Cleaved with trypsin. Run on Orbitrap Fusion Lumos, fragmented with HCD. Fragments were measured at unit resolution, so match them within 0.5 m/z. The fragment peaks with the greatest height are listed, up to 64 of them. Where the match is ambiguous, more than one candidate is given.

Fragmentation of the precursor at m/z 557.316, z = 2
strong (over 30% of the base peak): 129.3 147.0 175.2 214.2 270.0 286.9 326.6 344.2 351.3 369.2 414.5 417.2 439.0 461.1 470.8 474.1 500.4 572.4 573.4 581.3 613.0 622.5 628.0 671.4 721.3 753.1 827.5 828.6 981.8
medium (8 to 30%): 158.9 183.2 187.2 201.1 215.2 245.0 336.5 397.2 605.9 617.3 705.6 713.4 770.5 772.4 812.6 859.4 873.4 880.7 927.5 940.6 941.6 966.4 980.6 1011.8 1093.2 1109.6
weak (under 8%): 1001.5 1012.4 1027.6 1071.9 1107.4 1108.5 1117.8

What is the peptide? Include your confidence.
[Acetyl]-MLGVVHFLR
Assignment confidence: 0.99

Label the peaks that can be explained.
175.2: y1
286.9: y4++
336.5: y5++
344.2: b3
414.5: y7++
572.4: y4
671.4: y5
770.5: y6
827.5: y7
940.6: y8